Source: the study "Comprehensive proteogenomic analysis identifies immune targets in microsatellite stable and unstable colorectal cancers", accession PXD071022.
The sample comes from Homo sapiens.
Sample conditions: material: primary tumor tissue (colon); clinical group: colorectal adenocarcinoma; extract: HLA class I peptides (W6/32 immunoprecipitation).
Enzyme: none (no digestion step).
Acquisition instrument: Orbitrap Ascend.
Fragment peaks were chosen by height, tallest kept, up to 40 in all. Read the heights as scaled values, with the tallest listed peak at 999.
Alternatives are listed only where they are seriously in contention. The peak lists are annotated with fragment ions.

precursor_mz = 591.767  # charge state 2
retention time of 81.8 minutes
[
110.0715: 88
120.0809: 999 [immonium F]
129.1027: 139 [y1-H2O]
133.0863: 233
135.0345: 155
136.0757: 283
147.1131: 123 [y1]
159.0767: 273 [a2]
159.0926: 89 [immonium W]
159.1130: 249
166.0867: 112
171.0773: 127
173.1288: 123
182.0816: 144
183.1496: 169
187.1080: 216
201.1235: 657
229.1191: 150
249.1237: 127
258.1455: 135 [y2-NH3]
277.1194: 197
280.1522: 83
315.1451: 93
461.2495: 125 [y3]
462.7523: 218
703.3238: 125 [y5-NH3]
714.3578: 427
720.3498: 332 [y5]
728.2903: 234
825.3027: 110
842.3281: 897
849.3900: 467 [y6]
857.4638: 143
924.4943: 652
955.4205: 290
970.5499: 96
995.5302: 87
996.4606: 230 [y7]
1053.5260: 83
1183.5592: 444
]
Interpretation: DAFEQMWQK
Confidence: firm, 99%
Alternatives: none in contention
Formula: C53H75N13O16S
Share of listed intensity explained: 31%
Backbone bonds with an ion: 5 of 8
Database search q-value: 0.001
Protein: GPI-anchor transamidase (PIGK, Q92643)
Residues: 185-193